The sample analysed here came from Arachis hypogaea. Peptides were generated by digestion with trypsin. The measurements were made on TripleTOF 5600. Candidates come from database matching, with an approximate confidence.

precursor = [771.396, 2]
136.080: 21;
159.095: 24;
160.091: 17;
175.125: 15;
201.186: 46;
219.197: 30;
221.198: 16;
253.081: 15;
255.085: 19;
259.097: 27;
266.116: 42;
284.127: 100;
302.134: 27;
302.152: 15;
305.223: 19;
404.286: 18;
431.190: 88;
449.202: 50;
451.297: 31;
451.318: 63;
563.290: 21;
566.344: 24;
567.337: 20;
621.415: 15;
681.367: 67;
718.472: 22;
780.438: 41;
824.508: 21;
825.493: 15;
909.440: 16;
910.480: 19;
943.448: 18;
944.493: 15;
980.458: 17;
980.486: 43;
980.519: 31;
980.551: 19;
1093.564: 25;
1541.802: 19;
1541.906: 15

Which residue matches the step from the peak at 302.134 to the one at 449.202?
The interval measures 147.068 and matches phenylalanine (F), residue mass 147.068.

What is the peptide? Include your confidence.
[Acetyl]-ASTFIAEVDDK[iTRAQ8plex]
Est. probability: 99%
Also possible: none

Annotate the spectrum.
b4-H2O 431.190
y3 681.367
y1 451.318
b4 449.202
y4 780.438
y6 980.519
b3 302.134
y2 566.344
precursor 1541.802

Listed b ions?
b3 and b4.

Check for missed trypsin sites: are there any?
No missed sites.

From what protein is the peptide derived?
Alpha/beta hydrolase fold-3 domain-containing protein (Ahy_B05g078594, A0A444Z7G1), residues 2 to 12.

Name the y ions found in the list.
y1, y2, y3, y4 and y6.